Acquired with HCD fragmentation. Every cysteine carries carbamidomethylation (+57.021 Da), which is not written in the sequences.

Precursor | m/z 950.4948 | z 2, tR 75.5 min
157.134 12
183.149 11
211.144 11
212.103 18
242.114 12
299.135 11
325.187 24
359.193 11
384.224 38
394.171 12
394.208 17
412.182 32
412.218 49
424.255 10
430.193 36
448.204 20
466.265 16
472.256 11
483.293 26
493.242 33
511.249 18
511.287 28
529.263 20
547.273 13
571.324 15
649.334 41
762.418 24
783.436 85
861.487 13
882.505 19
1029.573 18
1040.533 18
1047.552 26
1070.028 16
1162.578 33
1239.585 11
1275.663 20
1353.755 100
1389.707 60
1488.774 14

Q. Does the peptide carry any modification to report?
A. Negative.

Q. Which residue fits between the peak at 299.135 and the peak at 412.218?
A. The two peaks differ by 113.083; this matches leucine or isoleucine (L/I), residue mass 113.084.

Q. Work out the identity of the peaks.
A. int(GGP) = 212.103, b4 = 299.135, int(GGPL) = 325.187, a5 = 384.224, b5-H2O = 394.208, b5 = 412.218, int(PLVN) = 424.255, a6 = 483.293, y4 = 493.242, b6 = 511.287, y6 = 649.334, y7 = 762.418, y8 = 861.487, y10 = 1047.552, y11 = 1162.578, y12 = 1275.663, y13 = 1389.707, y14 = 1488.774

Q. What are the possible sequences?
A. SGGPLVNLDGEVIGVNTMK
Confidence: 0.99
Close rivals: none close